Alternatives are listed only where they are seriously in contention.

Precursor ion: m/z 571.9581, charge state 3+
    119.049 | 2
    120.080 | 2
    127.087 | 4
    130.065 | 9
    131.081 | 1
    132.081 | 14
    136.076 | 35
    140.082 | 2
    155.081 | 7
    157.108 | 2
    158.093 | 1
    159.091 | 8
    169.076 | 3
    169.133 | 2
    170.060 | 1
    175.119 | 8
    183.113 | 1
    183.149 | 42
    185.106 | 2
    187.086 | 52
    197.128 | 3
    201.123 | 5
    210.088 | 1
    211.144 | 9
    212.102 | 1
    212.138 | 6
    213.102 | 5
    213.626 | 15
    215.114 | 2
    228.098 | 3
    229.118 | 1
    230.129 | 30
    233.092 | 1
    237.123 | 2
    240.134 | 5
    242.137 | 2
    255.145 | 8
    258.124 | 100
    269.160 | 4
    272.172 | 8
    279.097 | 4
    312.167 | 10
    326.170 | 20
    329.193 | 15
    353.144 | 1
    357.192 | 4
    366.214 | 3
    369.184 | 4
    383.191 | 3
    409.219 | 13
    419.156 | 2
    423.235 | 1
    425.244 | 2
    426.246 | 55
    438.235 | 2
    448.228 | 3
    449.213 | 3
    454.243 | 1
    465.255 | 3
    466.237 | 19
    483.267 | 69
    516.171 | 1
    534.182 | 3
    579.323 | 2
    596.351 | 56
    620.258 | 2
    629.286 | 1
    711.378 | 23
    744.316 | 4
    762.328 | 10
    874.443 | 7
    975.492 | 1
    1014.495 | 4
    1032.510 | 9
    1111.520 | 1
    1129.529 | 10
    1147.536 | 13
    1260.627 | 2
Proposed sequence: AWVPIDGTYDLGPGPR
Reliability: confident
Modified residues: none | Molecular formula: C79H116N20O23 | Calculated monoisotopic mass: 1712.8522 Da | Bonds covered: 14 of 15 | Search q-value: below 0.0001 | Organism: Priestia megaterium | Neutral mass: 1712.852 Da | Order taken from the database: A1-W2
Labelled peaks: int. GP-CO 127.087, imm Y 136.076, int. GP 155.081, y1-H2O 157.108, y1-NH3 158.093, imm W 159.091, int. VP-CO 169.133, y1 175.119, int. PI-CO 183.149, int. VP 197.128, int. ID-CO 201.123, int. PI 211.144, int. GPG 212.102, y4++ 213.626, int. ID 229.118, a2 230.129, y5++ 242.137, y2-NH3 255.145, b2 258.124, y2 272.172, int. YD 279.097, y3-NH3 312.167, int. PID 326.170, y3 329.193, b3 357.192, int. PIDG 383.191, y4-NH3 409.219, y4 426.246, b4 454.243, y5-NH3 466.237, y5 483.267, y6-NH3 579.323, y6 596.351, y7 711.378, y8 874.443, y9 975.492, y10-H2O 1014.495, y10 1032.510, y11-H2O 1129.529, y11 1147.536, y12 1260.627

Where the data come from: Sample from Priestia megaterium NBRC 15308 = ATCC 14581. Recorded for this sample: strain: NBRC 15308 (ATCC 14581). Protease: trypsin. Acquired on Q Exactive.